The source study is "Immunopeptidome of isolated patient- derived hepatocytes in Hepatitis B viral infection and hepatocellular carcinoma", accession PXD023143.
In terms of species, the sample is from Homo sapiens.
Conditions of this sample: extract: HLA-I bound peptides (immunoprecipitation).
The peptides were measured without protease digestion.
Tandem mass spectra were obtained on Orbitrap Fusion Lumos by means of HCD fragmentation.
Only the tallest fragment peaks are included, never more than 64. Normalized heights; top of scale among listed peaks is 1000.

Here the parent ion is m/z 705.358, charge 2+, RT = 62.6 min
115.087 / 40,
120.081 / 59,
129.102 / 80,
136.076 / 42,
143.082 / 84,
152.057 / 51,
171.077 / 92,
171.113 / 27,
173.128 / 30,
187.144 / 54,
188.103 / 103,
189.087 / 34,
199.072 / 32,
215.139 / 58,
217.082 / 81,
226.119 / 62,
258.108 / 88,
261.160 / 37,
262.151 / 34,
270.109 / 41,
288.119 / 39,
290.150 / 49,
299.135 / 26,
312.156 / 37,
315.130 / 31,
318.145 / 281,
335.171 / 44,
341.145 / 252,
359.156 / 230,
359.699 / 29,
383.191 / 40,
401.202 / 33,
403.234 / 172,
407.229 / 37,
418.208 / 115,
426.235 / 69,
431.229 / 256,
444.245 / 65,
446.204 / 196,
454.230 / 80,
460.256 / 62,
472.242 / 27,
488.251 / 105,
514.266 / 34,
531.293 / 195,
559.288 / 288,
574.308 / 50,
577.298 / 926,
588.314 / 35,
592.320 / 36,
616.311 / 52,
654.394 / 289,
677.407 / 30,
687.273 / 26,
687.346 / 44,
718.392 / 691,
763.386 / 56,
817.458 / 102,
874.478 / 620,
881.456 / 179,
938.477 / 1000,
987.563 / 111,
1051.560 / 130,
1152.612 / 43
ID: AADTIGYPVM[Oxidation]IRS
Confidence: 0.99
Other contenders: none
Modified residues: oxidation on M10
Formula: C61H100N16O20S
Theoretical neutral mass: 1408.7021 Da
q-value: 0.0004
Taxon: Homo sapiens
Neutral mass: 1408.701 Da
Fragment assignments: a2 (115.087) | imm(Y) (136.076) | b2 (143.082) | b3 (258.108) | y2 (262.151) | internal-ADT-H2O (270.109) | internal-ADT (288.119) | internal-GYP (318.145) | b4-H2O (341.145) | b4 (359.156) | y6(2+) (359.699) | internal-ADTI (401.202) | internal-IGYP (431.229) | a5 (444.245) | b5-H2O (454.230) | b5 (472.242) | y6-CH4SO (654.394) | y6 (718.392) | y7-CH4SO (817.458) | y8-CH4SO (874.478) | y7 (881.456) | y8 (938.477) | y9-CH4SO (987.563) | y9 (1051.560) | y10 (1152.612)